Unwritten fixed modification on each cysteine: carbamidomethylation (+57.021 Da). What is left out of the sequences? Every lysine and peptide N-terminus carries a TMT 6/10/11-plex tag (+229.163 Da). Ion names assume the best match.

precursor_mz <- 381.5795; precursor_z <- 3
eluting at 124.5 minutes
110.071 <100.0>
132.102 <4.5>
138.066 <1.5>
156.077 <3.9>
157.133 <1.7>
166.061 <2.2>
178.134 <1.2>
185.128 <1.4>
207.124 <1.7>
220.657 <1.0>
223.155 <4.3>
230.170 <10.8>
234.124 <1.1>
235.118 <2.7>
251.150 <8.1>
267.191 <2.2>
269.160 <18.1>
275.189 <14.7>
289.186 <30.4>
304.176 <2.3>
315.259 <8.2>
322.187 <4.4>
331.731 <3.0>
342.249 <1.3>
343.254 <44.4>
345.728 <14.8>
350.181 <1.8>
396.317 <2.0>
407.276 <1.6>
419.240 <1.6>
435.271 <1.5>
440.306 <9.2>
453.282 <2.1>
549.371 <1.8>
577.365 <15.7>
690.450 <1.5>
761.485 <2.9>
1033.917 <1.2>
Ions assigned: immonium H at 110.071, y1 at 132.102, int LA-CO at 157.133, int LA at 185.128, int PH-CO at 207.124, tag ion at 230.170, int PH at 235.118, y2-H2O at 251.150, y2 at 269.160, b3++ at 289.186, a1 at 315.259, int HLA at 322.187, b1 at 343.254, b4++ at 345.728, int PHLA at 419.240, y4-H2O at 435.271, b2 at 440.306, y4 at 453.282, a3 at 549.371, b3 at 577.365, b4 at 690.450, b5 at 761.485
Top hit: IPHLAIHL, probability 0.99
Precursor error: -0.7 ppm | Backbone bonds with an ion: 7 of 7

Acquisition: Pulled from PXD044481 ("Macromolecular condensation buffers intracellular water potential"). This one is from Mus musculus. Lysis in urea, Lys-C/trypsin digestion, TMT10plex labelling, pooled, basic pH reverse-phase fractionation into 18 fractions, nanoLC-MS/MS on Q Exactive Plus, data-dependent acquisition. Digestion: trypsin. Fragmentation by HCD.